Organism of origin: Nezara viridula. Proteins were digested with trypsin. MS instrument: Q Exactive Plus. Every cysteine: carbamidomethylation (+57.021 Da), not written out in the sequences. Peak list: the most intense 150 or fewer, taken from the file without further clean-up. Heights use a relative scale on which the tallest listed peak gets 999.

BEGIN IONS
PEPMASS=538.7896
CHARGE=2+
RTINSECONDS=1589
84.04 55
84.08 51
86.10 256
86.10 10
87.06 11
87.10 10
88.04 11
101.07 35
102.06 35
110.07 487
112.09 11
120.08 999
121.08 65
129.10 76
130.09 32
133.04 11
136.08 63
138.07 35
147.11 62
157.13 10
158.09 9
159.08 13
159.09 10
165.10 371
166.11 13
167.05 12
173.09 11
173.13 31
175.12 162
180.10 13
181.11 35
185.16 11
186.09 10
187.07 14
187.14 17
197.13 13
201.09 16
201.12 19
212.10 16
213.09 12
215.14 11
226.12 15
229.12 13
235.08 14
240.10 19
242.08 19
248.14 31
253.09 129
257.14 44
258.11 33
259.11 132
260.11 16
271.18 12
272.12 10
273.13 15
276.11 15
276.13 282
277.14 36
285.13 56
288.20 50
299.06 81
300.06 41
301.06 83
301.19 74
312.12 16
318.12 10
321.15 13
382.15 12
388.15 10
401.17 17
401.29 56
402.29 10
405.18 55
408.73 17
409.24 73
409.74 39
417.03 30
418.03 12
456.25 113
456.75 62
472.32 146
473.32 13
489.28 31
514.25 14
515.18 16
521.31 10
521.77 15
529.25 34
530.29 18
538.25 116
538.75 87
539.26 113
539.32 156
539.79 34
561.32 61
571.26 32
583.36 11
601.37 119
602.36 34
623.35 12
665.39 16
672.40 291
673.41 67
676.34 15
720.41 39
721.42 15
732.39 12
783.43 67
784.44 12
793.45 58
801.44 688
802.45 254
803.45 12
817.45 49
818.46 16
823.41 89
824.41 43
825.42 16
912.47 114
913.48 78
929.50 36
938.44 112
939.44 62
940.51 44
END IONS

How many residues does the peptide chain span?
Peptide length = 9 residues.

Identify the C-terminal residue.
R (arginine).

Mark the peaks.
imm(E-H2O)	84.04
imm(L/I)	86.10
imm(L/I) isotope	87.10
imm(Q)	101.07
imm(E)	102.06
imm(R-NH3)	112.09
imm(F)	120.08
imm(F) isotope	121.08
y1-NH3	158.09
int EA-CO	173.09
y1	175.12
int EA	201.09
int QE-H2O	240.10
a2	248.14
int QE	258.11
b2-NH3	259.11
b2-NH3 isotope	260.11
y2-NH3	271.18
int AEA	272.12
b2	276.13
b2 isotope	277.14
y2	288.20
y5++	301.19
b3-NH3	388.15
int EAEA	401.17
y3	401.29
y3 isotope	402.29
b3	405.18
y8-H2O++	456.25
y8-H2O++ isotope	456.75
y4	472.32
y4 isotope	473.32
y5-H2O	583.36
y5	601.37
y5 isotope	602.36
y6	672.40
y6 isotope	673.41
y7-H2O	783.43
y7-H2O isotope	784.44
y7	801.44
y7 isotope	802.45
y7 2nd isotope	803.45
y8-NH3	912.47
y8-NH3 isotope	913.48
y8	929.50

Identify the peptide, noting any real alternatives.
FQEAEAIIR
Conf.: confident
Probable second peptide in the scan: HDFDLICR, 2+, precursor 538.25. Ions: b2 253.09, b4 515.18, y4 561.32, y5 676.34, y6 823.41, y7 938.44